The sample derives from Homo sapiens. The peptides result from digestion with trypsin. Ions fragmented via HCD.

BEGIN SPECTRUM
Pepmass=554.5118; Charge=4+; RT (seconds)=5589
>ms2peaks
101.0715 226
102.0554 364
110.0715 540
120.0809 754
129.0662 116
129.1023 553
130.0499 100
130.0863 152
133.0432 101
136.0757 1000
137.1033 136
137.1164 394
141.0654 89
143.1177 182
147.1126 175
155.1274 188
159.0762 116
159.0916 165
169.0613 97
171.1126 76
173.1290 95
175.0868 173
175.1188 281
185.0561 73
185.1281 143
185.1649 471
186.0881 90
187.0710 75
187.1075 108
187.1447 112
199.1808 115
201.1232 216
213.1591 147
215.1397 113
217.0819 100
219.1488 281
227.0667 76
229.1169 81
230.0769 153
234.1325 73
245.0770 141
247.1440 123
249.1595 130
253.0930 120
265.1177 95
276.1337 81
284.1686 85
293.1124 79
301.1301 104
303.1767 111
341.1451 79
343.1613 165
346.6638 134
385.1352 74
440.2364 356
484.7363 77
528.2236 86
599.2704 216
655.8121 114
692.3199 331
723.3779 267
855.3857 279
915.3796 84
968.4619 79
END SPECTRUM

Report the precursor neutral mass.
Neutral mass: 2214.018 Da; formula: (m/z − 1.00728) × 4.

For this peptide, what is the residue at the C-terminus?
Arginine, symbol R.

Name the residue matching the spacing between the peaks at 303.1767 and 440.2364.
The two peaks differ by 137.0597; this matches histidine (H), residue mass 137.0589.

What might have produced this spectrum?
- VFQGTDEQLNDLYHN(deam)HQR [very strong, 98%]

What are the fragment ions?
immonium Q	101.0715
immonium E	102.0554
immonium H	110.0715
immonium F	120.0809
immonium Y	136.0757
y(1)	175.1188
a(2)	219.1488
b(2)	247.1440
y(2)	303.1767
internal-LND	343.1613
y(5)++	346.6638
y(3)	440.2364
y(7)++	484.7363
y(9)++	599.2704
y(10)++	655.8121
y(5)	692.3199
y(6)	855.3857
y(7)	968.4619

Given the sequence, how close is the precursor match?
The theoretical value, m/z 554.5095, yields a relative error of +4.1 ppm.

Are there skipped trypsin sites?
No missed cleavages.